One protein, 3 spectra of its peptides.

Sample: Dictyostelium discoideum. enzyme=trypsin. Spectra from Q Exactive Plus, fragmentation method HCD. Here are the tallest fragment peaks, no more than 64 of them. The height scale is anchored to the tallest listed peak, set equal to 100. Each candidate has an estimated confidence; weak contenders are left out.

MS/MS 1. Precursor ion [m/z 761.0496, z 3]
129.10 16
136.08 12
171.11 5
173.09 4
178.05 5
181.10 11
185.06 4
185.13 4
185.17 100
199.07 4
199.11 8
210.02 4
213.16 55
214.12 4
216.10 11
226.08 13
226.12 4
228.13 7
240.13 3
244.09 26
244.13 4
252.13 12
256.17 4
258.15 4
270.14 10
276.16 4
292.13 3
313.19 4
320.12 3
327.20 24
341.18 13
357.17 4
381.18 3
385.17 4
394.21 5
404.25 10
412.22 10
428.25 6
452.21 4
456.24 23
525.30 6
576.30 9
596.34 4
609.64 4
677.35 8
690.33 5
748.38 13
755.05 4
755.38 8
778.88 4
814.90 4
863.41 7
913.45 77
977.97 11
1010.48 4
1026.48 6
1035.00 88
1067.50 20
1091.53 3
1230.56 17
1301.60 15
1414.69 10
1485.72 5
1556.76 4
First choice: VINEPTAAALAYGFDATGDKEK [99%]
Fragment ions:
* 129.10 = y1-H2O
* 136.08 = Y immonium
* 171.11 = internal PT-CO
* 173.09 = internal TA
* 181.10 = internal PT-H2O
* 185.13 = internal AL
* 185.17 = a2
* 199.11 = internal PT
* 213.16 = b2
* 214.12 = internal AAA
* 216.10 = internal NE-CO
* 226.08 = internal NE-H2O
* 228.13 = internal IN
* 244.09 = internal NE
* 244.13 = internal DK
* 252.13 = internal PTA-H2O
* 256.17 = internal AAL
* 258.15 = y2-H2O
* 270.14 = internal PTA
* 276.16 = y2
* 292.13 = internal AYG
* 320.12 = internal GFD
* 327.20 = b3
* 341.18 = internal PTAA
* 357.17 = internal INE
* 404.25 = y3
* 412.22 = internal PTAAA
* 428.25 = a4
* 456.24 = b4
* 525.30 = internal PTAAAL
* 576.30 = y5
* 677.35 = y6
* 690.33 = y20+++
* 748.38 = y7
* 755.05 = prec-H2O+++
* 755.38 = prec-NH3+++
* 778.88 = y15++
* 863.41 = y8
* 913.45 = y18++
* 977.97 = y19++
* 1010.48 = y9
* 1026.48 = y20-NH3++
* 1035.00 = y20++
* 1067.50 = y10
* 1091.53 = y21++
* 1230.56 = y11
* 1301.60 = y12
* 1414.69 = y13
* 1485.72 = y14
* 1556.76 = y15

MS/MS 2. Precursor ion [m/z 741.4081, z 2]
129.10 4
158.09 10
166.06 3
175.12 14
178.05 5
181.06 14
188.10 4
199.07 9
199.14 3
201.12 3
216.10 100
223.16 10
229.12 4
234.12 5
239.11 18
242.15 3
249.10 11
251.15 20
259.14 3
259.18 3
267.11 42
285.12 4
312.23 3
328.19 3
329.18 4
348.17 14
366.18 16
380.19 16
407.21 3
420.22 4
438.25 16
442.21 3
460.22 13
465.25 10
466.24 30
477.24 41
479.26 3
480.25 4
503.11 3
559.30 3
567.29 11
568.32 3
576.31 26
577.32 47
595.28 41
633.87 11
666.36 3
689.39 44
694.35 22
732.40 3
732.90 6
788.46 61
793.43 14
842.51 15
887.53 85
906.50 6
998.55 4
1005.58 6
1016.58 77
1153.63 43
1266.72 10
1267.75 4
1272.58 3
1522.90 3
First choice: SQIHEVVLVGGSTR [99%]
Fragment ions:
* 158.09 = y1-NH3
* 175.12 = y1
* 188.10 = a2
* 199.07 = b2-NH3
* 199.14 = internal VV
* 201.12 = internal EV-CO
* 216.10 = b2
* 223.16 = internal IH-CO
* 229.12 = internal EV
* 239.11 = internal HE-CO
* 242.15 = internal QI
* 249.10 = internal HE-H2O
* 251.15 = internal IH
* 259.14 = y2-NH3
* 267.11 = internal HE
* 312.23 = internal VVL
* 328.19 = internal EVV
* 329.18 = b3
* 348.17 = internal HEV-H2O
* 366.18 = internal HEV
* 380.19 = internal IHE
* 420.22 = y4
* 438.25 = a4
* 460.22 = y5-NH3
* 465.25 = internal HEVV
* 466.24 = b4
* 477.24 = y5
* 567.29 = a5
* 568.32 = y11-H2O++
* 576.31 = y6
* 577.32 = y11++
* 595.28 = b5
* 633.87 = y12++
* 666.36 = a6
* 689.39 = y7
* 694.35 = b6
* 732.40 = prec-H2O++
* 732.90 = prec-NH3++
* 788.46 = y8
* 793.43 = b7
* 887.53 = y9
* 906.50 = b8
* 998.55 = y10-H2O
* 1005.58 = b9
* 1016.58 = y10
* 1153.63 = y11
* 1266.72 = y12

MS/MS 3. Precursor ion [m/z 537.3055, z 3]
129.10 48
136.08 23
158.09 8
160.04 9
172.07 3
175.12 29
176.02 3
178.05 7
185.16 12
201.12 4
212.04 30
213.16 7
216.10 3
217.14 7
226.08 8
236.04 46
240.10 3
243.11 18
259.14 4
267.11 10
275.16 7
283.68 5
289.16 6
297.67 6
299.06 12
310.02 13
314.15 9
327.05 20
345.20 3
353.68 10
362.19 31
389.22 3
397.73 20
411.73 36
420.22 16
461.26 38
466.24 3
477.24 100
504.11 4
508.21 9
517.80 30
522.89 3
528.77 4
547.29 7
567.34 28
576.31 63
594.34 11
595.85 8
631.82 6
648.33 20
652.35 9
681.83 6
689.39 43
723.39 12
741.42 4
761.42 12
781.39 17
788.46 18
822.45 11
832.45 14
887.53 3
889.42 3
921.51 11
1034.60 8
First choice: KSQIHEVVLVGGSTR [99%]
Fragment ions:
* 158.09 = y1-NH3
* 175.12 = y1
* 185.16 = internal VL-CO
* 213.16 = internal VL
* 216.10 = internal SQ
* 259.14 = y2-NH3
* 267.11 = internal HE
* 289.16 = b5-NH3++
* 297.67 = b5++
* 345.20 = y7++
* 353.68 = b6-NH3++
* 362.19 = b6++
* 411.73 = b7++
* 420.22 = y4
* 461.26 = b8++
* 466.24 = internal SQIH
* 477.24 = y5
* 517.80 = b9++
* 567.34 = b10++
* 576.31 = y6
* 594.34 = b5
* 595.85 = b11++
* 689.39 = y7
* 723.39 = b6
* 741.42 = y14++
* 788.46 = y8
* 822.45 = b7
* 887.53 = y9
* 921.51 = b8
* 1034.60 = b9

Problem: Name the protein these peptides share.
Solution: Luminal-binding protein 2 (bip2, Q8T869).

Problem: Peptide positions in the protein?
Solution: VINEPTAAALAYGFDATGDKEK (200-221), KSQIHEVVLVGGSTR (356-370), SQIHEVVLVGGSTR (357-370).

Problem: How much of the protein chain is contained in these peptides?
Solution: Residue count: 37 covered of 658 total (6%).